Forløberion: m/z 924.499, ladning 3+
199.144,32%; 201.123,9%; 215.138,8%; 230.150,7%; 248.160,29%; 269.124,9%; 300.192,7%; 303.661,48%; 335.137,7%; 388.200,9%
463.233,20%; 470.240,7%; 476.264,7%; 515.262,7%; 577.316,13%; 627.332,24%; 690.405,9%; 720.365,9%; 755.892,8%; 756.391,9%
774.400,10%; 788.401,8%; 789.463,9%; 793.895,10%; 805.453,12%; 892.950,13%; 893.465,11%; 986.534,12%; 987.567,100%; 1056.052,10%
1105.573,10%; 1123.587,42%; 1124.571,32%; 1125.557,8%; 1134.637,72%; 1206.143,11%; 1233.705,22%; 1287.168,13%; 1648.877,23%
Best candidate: VVYGNKPIDHPGNFVFPTVLTDITK 99%
PTMs: none; Bond coverage: 13 of 24; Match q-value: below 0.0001; Protein match: NAD-dependent succinate-semialdehyde dehydrogenase (IGS65_007430, A0AAX1K196)
Peak assignments:
b2: 199.144
int. TV: 201.123
int. LT: 215.138
y2-H2O: 230.150
y2: 248.160
int. PGN: 269.124
int. YGN: 335.137
y4: 476.264
b5-H2O: 515.262
y5: 577.316
int. PTVLTD: 627.332
y6: 690.405
y7: 789.463
b16++: 892.950
y16++: 893.465
b9: 986.534
y9: 987.567
y19++: 1056.052
b10-H2O: 1105.573
b10: 1123.587
y10: 1134.637
b22++: 1206.143
y11: 1233.705
y23++: 1287.168
y15: 1648.877

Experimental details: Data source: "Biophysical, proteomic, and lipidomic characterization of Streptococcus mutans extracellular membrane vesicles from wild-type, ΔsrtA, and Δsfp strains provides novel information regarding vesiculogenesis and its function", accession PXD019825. Sample organism: Streptococcus mutans serotype C. Recorded for this sample: material: cytoplasmic membrane; medium: Terleckyj defined medium; genotype: wild type. Digested with trypsin. Instrument | Q Exactive HF.